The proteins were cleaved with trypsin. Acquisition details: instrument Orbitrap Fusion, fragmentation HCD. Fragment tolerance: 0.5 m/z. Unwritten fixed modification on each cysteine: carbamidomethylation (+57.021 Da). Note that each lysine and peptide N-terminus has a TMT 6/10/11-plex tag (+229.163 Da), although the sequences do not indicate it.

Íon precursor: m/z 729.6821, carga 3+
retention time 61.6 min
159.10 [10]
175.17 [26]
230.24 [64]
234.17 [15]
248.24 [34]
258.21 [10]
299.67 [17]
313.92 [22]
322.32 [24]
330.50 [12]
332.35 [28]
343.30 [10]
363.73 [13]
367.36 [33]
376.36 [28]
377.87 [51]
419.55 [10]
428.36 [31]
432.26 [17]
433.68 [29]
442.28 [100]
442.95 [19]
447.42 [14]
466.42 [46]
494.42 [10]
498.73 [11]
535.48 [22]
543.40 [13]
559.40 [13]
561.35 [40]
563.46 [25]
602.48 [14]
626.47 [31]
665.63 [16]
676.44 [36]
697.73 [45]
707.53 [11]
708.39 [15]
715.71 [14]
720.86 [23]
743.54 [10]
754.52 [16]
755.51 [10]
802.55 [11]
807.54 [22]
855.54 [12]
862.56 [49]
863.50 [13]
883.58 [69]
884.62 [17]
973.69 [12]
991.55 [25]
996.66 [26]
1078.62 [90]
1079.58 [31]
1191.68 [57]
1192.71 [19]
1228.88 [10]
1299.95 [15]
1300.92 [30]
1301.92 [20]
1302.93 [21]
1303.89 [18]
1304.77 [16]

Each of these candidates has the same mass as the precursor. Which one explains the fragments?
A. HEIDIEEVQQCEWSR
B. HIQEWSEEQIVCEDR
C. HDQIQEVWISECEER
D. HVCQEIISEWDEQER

Chosen: D (HVCQEIISEWDEQER). Number of matched b and y ions: 5 for A, 5 for B, 4 for C and 19 for D.

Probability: 0.99
Peak labels: 159.10 [Imm-W], 175.17 [y1], 313.92 [b3^2+], 367.36 [b1], 377.87 [b4^2+], 432.26 [y3], 442.28 [b5^2+], 466.42 [b2], 543.40 [y4-H2O], 561.35 [y4], 626.47 [b3], 676.44 [y5], 754.52 [b4], 855.54 [a5], 862.56 [y6], 863.50 [y6 isotope], 883.58 [b5], 884.62 [b5 isotope], 991.55 [y7], 996.66 [b6], 1078.62 [y8], 1079.58 [y8 isotope], 1191.68 [y9], 1192.71 [y9 isotope]